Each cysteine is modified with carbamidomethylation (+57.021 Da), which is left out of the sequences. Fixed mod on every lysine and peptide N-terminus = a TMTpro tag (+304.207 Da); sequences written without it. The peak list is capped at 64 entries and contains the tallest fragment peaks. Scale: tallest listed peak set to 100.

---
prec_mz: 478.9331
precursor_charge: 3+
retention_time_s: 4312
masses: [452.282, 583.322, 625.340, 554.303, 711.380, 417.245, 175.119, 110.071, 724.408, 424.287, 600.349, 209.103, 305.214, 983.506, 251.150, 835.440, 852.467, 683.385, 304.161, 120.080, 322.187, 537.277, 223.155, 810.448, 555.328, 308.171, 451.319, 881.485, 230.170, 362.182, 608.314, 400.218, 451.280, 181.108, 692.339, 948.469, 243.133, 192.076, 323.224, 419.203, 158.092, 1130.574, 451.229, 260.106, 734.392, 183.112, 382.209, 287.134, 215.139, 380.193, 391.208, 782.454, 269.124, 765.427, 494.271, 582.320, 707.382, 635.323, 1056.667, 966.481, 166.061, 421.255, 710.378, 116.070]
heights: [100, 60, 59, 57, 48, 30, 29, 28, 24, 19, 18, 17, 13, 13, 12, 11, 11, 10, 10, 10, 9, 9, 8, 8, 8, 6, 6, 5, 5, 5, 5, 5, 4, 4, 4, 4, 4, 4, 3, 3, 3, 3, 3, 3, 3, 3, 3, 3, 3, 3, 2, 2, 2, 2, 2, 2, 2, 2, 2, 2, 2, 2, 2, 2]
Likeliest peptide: FMQVAHLER (prob. 99%)
Precursor error: +0.1 ppm
Backbone bonds with an ion: 8 of 8
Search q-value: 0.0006
Protein: ATP-dependent RNA helicase DHX15 (Dhx15, O35286)
Position in protein: 698-706
Species: Mus musculus
Neutral mass: 1433.777 Da
Residues the ladder does not order: none
Labelled peaks: 110.071: imm(H); 120.080: imm(F); 158.092: y1-NH3; 175.119: y1; 181.108: int. AH-CO; 209.103: int. AH; 215.139: int. LE-CO; 223.155: int. HL-CO; 243.133: int. LE; 251.150: int. HL; 260.106: int. MQ; 287.134: y2-NH3; 304.161: y2; 305.214: intact tag; 308.171: int. VAH; 322.187: int. AHL; 362.182: int. HLE-H2O; 380.193: int. HLE; 400.218: y3-NH3; 417.245: y3; 421.255: int. VAHL; 424.287: a1; 451.229: int. AHLE; 452.282: b1; 537.277: y4-NH3; 554.303: y4; 555.328: a2; 583.322: b2; 608.314: y5-NH3; 625.340: y5; 683.385: a3; 707.382: y6-NH3; 711.380: b3; 724.408: y6; 782.454: a4; 810.448: b4; 835.440: y7-NH3; 852.467: y7; 881.485: b5; 966.481: y8-NH3; 983.506: y8

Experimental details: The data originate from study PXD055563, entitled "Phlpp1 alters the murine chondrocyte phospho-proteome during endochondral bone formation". Derived from Mus musculus. Proteins were cut into peptides with trypsin. The mass spectrometer was Orbitrap Fusion Lumos.